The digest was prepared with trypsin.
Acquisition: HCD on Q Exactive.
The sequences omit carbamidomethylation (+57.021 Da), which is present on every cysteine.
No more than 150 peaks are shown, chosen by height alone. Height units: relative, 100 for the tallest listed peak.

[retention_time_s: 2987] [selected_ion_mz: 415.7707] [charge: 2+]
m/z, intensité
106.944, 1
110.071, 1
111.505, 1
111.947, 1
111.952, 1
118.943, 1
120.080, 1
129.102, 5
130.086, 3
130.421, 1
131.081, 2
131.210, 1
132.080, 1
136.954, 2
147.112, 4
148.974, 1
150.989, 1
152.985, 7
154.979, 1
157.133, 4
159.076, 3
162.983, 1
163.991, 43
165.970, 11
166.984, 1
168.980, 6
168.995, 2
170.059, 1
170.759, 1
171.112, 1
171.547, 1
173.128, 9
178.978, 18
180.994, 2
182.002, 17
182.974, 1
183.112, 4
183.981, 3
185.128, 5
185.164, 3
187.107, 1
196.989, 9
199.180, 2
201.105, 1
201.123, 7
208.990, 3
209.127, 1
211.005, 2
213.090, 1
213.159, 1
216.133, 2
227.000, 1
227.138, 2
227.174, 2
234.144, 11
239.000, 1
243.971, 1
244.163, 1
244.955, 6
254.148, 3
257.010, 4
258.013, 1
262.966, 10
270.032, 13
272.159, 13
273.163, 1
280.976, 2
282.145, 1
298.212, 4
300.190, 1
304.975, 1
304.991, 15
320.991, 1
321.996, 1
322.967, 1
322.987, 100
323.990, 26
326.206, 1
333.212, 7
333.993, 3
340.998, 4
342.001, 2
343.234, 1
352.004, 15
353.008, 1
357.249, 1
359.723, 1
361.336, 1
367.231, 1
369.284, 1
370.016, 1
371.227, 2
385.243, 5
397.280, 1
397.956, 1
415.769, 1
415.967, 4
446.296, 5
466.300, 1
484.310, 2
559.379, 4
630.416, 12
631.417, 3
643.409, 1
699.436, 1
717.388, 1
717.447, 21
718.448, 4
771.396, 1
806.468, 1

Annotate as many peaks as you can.
147.11 [y1 +K], 234.14 [y2 +S], 333.21 [y3 +V], 446.30 [y4 +L], 559.38 [y5 +I], 630.42 [y6 +A], 717.45 [y7 +S], 201.12 [b2 +IS], 272.16 [b3 +A], 385.24 [b4 +I], 129.10 [y1-H2O], 130.09 [y1-NH3], 216.13 [y2-H2O], 699.44 [y7-H2O], 183.11 [b2-H2O], 254.15 [b3-H2O], 367.23 [b4-H2O], 173.13 [a2], 244.16 [a3], 357.25 [a4], 415.77 [p^2], 298.21 [internal-AIL], 300.19 [internal-LVS], 397.28 [internal-AILV], 273.16 [b3 isotope], 631.42 [y6 isotope], 718.45 [y7 isotope]

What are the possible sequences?
ISAILVSK
How sure: 0.99

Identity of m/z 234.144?
The annotation at m/z 234.144 is y2, which stands for the last 2 residues (SK), charge 1+.

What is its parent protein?
Peroxisomal membrane protein PEX14 (Bma-prx-14, A0A0K0JIB2), residues 209 to 216.

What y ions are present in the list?
y1, y2, y3, y4, y5, y6 and y7.